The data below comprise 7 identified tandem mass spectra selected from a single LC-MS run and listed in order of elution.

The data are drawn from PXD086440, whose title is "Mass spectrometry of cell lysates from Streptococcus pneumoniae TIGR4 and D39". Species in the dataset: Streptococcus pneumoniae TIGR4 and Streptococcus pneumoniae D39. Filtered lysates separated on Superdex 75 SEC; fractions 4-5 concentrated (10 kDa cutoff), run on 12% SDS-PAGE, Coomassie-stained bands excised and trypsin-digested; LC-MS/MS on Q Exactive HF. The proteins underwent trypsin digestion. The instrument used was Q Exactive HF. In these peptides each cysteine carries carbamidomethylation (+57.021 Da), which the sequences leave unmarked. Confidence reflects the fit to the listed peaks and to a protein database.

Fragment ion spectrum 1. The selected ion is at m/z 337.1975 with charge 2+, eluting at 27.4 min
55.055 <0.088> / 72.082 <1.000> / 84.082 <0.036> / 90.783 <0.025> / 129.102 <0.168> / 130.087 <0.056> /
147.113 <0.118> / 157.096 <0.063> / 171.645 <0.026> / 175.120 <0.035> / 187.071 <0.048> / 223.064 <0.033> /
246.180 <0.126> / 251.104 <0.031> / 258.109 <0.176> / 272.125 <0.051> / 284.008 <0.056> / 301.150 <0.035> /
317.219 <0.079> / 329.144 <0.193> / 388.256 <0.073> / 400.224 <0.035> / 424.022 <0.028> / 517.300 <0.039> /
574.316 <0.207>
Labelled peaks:
imm V 72.082
imm K-17 84.082
a2 129.102
y1-17 130.087
y1 147.113
b2 157.096
GE internal 187.071
y2 246.180
GEA internal 258.109
EAA internal 272.125
y3 317.219
GEAA internal 329.144
y4 388.256
y5 517.300
y6 574.316
Proposed sequence: VGEAAVK (confident)
Chemical formula: C29H52N8O10
Calculated mass: 672.3806 Da
Explained intensity: 86%
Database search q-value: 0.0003
Taxon: Streptococcus pneumoniae

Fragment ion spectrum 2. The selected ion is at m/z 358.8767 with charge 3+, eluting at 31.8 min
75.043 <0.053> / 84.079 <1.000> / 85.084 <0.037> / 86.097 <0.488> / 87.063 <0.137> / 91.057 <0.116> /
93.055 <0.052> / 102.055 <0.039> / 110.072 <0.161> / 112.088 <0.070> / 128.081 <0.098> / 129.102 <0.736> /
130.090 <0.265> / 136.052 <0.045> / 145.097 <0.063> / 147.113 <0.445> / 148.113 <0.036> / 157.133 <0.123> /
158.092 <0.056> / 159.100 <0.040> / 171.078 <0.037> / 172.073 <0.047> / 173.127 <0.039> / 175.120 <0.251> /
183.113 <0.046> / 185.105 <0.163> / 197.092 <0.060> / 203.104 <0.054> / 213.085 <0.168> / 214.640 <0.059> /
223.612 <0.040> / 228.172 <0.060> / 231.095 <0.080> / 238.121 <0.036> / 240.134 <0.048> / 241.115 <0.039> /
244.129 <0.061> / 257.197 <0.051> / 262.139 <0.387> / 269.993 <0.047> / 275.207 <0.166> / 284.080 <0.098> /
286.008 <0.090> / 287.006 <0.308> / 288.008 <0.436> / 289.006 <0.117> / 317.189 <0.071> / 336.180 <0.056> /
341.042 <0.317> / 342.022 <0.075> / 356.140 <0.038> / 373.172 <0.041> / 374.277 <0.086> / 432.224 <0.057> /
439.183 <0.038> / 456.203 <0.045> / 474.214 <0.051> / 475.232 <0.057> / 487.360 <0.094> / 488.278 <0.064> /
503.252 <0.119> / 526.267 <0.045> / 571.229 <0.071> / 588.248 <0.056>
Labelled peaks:
imm L/I 86.097
imm E 102.055
y1-18 129.102
y1 147.113
b2-18 240.134
b2-17 241.115
y2-18 257.197
y2 275.207
b3 373.172
y3 374.277
y4 487.360
Proposed sequence: KEDTNLVKK (confident)
Chemical formula: C46H83N13O16
Calculated mass: 1073.6081 Da
Explained intensity: 26%
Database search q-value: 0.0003
Taxon: Streptococcus pneumoniae

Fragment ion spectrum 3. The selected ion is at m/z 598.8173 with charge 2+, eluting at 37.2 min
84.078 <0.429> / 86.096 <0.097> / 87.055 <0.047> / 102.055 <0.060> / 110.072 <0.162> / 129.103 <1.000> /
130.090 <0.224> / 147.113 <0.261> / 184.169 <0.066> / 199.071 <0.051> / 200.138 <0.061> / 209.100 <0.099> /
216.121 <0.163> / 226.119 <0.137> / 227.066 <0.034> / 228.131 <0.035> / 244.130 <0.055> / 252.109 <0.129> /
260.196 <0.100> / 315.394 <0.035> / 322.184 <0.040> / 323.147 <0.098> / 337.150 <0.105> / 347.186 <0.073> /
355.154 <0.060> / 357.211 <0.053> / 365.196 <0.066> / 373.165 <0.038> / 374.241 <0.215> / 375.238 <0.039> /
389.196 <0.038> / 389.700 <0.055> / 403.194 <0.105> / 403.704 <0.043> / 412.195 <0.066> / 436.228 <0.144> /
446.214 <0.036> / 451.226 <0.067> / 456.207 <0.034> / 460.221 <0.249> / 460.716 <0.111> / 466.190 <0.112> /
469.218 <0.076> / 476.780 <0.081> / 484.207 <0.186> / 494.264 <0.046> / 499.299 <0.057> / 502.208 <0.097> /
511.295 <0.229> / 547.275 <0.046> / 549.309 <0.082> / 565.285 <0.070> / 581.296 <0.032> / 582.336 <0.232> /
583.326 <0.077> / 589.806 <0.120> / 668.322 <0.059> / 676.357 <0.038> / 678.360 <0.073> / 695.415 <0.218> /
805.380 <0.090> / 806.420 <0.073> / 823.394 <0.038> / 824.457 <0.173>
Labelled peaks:
imm L/I 86.096
imm N 87.055
a1 102.055
imm H 110.072
y1 147.113
NI-28 internal 200.138
AH internal 209.100
b2-18 227.066
NI internal 228.131
DK internal 244.130
HN internal 252.109
y2 260.196
LAH internal 322.184
AHN internal 323.147
b3-18 355.154
y3-17 357.211
b3 373.165
y3 374.241
b7-18^2+ 403.194
b7^2+ 412.195
LAHN internal 436.228
ELAH internal 451.226
b8-18^2+ 460.221
b8-17^2+ 460.716
b8^2+ 469.218
y8^2+ 476.780
b4-18 484.207
y4-17 494.264
b4 502.208
y4 511.295
y5 582.336
parent-18^2+ 589.806
b6-18 668.322
y6 695.415
b7-18 805.380
b7 823.394
y7 824.457
Proposed sequence: EDKELAHNIK (confident)
Chemical formula: C51H85N15O18
Calculated mass: 1195.6197 Da
Explained intensity: 55%
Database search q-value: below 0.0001
Taxon: Streptococcus pneumoniae

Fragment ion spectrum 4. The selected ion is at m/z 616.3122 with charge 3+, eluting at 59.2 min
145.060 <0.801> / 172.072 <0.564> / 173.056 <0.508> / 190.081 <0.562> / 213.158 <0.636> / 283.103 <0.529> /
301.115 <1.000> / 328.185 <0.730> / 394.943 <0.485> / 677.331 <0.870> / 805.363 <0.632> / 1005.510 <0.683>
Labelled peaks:
a2 145.060
b2 173.056
IV internal 213.158
b3-18 283.103
b3 301.115
IVD internal 328.185
y6 677.331
y9 1005.510
Proposed sequence: DGQIVDITAEKGDQVMK (probable)
Chemical formula: C77H131N21O29S
Calculated mass: 1845.9142 Da
Explained intensity: 72%
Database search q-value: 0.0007
Taxon: Streptococcus pneumoniae

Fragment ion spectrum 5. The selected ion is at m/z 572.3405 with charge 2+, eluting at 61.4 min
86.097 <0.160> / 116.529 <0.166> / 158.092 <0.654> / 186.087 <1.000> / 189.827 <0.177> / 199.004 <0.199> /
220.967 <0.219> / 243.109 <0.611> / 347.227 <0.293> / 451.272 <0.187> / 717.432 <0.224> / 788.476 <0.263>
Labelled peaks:
imm L/I 86.097
a2 158.092
b2 186.087
b3 243.109
y3 347.227
y8 788.476
Proposed sequence: NAGLAVATVSLK (probable)
Chemical formula: C50H90N14O16
Calculated mass: 1142.6659 Da
Explained intensity: 72%
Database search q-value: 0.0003
Taxon: Streptococcus pneumoniae

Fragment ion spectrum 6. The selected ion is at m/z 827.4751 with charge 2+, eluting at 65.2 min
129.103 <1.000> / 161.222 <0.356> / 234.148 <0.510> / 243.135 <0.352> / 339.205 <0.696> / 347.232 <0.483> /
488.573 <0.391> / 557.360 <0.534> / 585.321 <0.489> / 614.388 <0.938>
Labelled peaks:
y1-18 129.103
y2 234.148
LE internal 243.135
b3-18 339.205
y3 347.232
y5 557.360
b5 585.321
y6 614.388
Proposed sequence: DKLEVVEVQGPILSK (probable)
Chemical formula: C74H128N18O24
Calculated mass: 1652.9349 Da
Explained intensity: 87%
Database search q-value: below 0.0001
Taxon: Streptococcus pneumoniae

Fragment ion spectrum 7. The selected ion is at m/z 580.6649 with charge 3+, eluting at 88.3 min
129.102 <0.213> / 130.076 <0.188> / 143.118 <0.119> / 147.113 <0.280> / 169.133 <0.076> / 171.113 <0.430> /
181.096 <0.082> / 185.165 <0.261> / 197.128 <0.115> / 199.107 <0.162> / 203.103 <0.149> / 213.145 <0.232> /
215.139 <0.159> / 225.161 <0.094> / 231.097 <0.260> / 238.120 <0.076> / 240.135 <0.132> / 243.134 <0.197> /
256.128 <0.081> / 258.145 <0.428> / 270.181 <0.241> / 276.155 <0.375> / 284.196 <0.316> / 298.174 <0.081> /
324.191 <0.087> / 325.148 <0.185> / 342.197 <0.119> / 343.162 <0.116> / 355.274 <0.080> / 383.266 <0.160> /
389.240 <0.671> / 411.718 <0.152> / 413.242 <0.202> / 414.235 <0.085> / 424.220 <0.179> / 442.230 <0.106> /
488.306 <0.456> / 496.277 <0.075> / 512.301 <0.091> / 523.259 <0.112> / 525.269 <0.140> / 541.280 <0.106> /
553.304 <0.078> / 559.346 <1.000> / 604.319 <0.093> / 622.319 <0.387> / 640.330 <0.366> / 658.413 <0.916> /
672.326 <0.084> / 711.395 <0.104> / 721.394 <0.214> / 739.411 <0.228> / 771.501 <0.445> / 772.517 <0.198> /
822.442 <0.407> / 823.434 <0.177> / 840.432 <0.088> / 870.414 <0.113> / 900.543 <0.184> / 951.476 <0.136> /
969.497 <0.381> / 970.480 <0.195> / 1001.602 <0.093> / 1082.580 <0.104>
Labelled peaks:
y1-18 129.102
VA-28 internal 143.118
y1 147.113
a2 169.133
VA internal 171.113
PT-18 internal 181.096
b2 197.128
PT internal 199.107
TE-28 internal 203.103
EL-28 internal 215.139
TE internal 231.097
PTG-18 internal 238.120
EL internal 243.134
PTG internal 256.128
y2-18 258.145
a3 270.181
y2 276.155
LVA internal 284.196
b3 298.174
PTGS internal 343.162
LVAV internal 383.266
y3 389.240
ELVA internal 413.242
PTGSV internal 442.230
y4 488.306
b5 496.277
b6 553.304
y5 559.346
b7-18 622.319
b7 640.330
y6 658.413
b8-18 721.394
b8 739.411
y7 771.501
b9-18 822.442
b9 840.432
y8 900.543
b10-18 951.476
b10 969.497
y9 1001.602
b11 1082.580
Proposed sequence: VPTPTGSVTELVAVLEK (probable)
Chemical formula: C78H134N18O26
Calculated mass: 1738.9717 Da
Explained intensity: 77%
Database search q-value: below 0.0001
Taxon: Streptococcus pneumoniae